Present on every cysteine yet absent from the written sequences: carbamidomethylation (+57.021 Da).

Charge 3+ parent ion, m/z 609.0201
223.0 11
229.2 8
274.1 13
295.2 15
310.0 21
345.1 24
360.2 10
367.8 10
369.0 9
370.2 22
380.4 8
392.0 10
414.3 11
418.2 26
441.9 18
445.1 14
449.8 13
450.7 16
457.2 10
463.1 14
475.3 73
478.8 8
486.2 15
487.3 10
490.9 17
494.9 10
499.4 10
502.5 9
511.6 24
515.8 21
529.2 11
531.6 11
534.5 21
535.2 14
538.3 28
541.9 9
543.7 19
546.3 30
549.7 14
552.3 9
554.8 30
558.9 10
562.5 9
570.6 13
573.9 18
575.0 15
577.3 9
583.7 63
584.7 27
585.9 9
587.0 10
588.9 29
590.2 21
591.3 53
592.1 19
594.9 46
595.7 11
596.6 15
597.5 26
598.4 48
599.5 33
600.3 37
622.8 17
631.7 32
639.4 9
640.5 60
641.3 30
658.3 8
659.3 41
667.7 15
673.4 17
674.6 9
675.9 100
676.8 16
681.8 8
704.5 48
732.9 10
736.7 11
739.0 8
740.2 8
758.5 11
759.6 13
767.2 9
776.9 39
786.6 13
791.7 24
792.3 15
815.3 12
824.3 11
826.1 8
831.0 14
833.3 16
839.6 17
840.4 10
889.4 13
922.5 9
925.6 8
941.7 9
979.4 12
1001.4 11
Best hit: VMLRPAALGTGVIAGGSVR
How sure: very high, 99%
Calculated mass: 1824.0404 Da
Precursor mass error: -1.0 ppm
Explained intensity: 30%
Bonds covered: 8 of 18
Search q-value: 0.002
From protein: Small ribosomal subunit protein uS5c (KP509_31G051100, A0A8T2QZX0)
Organism: Ceratopteris richardii
Measured neutral mass: 1824.038 Da
Order not fixed by the main ion series: V1-P5, A6-G11, G16-S17
Fragment ions:
mz,ion
274.1,y2
418.2,y4
475.3,y5
529.2,y6-17
534.5,b11^2+
546.3,y6
583.7,b12^2+
597.5,b5
640.5,b13^2+
659.3,y7
675.9,b14^2+
704.5,b15^2+
758.5,y8
776.9,b17^2+
826.1,b18^2+

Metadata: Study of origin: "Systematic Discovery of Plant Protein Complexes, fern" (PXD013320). Source organism: Ceratopteris richardii. Sample conditions: run type: fraction series; material: frond extract; extract: native extract, size exclusion chromatography. Cleavage enzyme: trypsin. Recorded on Orbitrap Fusion. Fragment tolerance: 0.5 m/z.